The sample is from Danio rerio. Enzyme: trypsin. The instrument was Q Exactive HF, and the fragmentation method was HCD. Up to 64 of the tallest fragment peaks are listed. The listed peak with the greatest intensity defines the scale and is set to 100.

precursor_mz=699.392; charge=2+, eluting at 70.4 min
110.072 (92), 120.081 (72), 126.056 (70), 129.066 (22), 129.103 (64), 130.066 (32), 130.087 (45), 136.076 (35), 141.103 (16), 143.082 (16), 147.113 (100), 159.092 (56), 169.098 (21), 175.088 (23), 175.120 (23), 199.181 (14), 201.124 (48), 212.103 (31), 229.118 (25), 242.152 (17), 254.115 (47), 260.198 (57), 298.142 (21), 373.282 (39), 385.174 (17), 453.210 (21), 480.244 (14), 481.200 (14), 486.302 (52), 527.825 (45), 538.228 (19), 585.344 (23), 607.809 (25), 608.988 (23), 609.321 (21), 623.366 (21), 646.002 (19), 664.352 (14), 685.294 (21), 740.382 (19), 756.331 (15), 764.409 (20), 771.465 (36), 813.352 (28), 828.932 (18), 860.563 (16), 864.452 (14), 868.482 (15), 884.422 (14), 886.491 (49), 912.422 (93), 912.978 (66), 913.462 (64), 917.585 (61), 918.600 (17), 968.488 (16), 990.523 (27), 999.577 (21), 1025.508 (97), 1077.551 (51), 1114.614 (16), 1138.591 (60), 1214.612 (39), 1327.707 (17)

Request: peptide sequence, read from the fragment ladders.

With a charge of 2+, the precursor at m/z 699.392 amounts to 1396.769 Da as a neutral molecule.

y series, C-terminal residue first, counted from water plus a proton (19.018):
y1 147.113: +128.095 = K
y2 260.198: +113.085 = L/I
y3 373.282: +113.084 = L/I
y? 860.563: +487.281 = a gap, not read here
y? 917.585: +57.022 = G
Last y ion to whole peptide (MH+): 480.19 = a gap, not read here

From a start of one proton (1.007), the b ions read from the N-terminal end:
b2 229.118: +228.111 = tentatively D + L/I, or E + V, or M + P, order unknown
b? 538.228: +309.110 = a gap, not read here
b? 685.294: +147.066 = F
b? 756.331: +71.037 = A
b? 813.352: +57.021 = G
b? 912.422: +99.070 = V
b? 1025.508: +113.086 = L/I
b? 1138.591: +113.083 = L/I
Gap from the last b ion to MH+ - H2O: 241.18 = tentatively K + L/I, order unknown

From b 229.118, y 917.585 and the neutral mass: 252.08 = tentatively D + H, order unknown

Partial sequence: (228.111 Da)(252.08 Da)GFAGVLLLK. Mass does not tell L from I, so L stands for either.

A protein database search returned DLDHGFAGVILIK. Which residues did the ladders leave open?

Gap 228.111 -> DL (228.111)
Gap 252.08 -> DH (252.086)
Total: 1396.771 Da calculated, 1396.769 Da from the precursor.

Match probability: 0.99
Ion assignments: [(147.11, "y1"), (1025.51, "b10"), (912.42, "b9"), (110.07, "imm(H)"), (120.08, "imm(F)"), (129.10, "y1-H2O"), (917.59, "y9"), (1138.59, "b11"), (260.20, "y2"), (201.12, "a2"), (130.09, "y1-NH3"), (527.83, "y10 2+"), (373.28, "y3"), (813.35, "b8"), (229.12, "b2"), (585.34, "y11 2+"), (129.07, "int(AG)"), (685.29, "b6"), (538.23, "b5"), (860.56, "y8"), (756.33, "b7"), (884.42, "a9")]